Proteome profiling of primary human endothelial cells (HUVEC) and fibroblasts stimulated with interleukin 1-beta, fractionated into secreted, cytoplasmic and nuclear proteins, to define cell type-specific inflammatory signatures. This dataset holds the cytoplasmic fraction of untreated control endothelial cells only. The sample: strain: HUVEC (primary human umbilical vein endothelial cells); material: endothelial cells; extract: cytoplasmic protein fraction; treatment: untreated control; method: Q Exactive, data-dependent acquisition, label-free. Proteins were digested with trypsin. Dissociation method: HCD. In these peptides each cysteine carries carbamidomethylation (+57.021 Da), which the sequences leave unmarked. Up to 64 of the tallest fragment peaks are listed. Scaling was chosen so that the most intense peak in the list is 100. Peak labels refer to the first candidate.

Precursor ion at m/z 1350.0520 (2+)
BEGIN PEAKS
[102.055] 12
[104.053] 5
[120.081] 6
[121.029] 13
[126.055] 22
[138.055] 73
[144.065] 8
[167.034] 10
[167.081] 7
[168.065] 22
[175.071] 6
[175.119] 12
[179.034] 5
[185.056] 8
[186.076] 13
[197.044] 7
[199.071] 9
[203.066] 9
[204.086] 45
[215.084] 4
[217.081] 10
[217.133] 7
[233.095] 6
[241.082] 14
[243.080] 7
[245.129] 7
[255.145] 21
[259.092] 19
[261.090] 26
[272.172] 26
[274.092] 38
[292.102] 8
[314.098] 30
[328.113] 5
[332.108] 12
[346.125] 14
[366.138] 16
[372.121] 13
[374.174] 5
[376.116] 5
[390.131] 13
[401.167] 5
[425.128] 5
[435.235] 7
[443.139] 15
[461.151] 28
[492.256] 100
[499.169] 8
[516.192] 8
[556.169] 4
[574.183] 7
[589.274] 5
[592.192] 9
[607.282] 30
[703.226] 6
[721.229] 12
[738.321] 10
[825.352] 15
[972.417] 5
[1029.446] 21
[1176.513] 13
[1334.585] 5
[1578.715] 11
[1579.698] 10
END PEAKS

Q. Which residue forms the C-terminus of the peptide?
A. R = arginine.

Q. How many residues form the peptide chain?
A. 24 residues long.

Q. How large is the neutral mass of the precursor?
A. 2698.089 Da, from (m/z − 1.00728) × 2.

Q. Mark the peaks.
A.
Imm-E	102.06
Imm-M	104.05
Imm-F	120.08
a(2)	175.07
y(1)	175.12
b(2)-H2O	185.06
internal-SE-H2O	199.07
b(2)	203.07
internal-SE	217.08
internal-PF-CO	217.13
internal-EM-CO	233.10
internal-EE-H2O	241.08
internal-EM-H2O	243.08
internal-PF	245.13
y(2)-NH3	255.15
internal-EE	259.09
internal-EM	261.09
y(2)	272.17
b(3)-H2O	314.10
internal-SEE-H2O	328.11
b(3)	332.11
internal-SEE	346.13
internal-EEM-H2O	372.12
internal-MEI	374.17
internal-EEM	390.13
internal-IDGD	401.17
y(3)	435.24
b(4)-H2O	443.14
b(4)	461.15
y(4)	492.26
b(5)-H2O	574.18
b(5)	592.19
y(5)	607.28
b(6)-H2O	703.23
b(6)	721.23
y(6)	738.32
y(7)	825.35
y(8)	972.42
y(9)	1029.45
y(10)	1176.51
y(12)	1334.59
y(14)	1578.72

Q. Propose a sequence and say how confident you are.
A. DSEEMEIDGDPFSAFGFSMN[+0.9840]GYPR, 0.99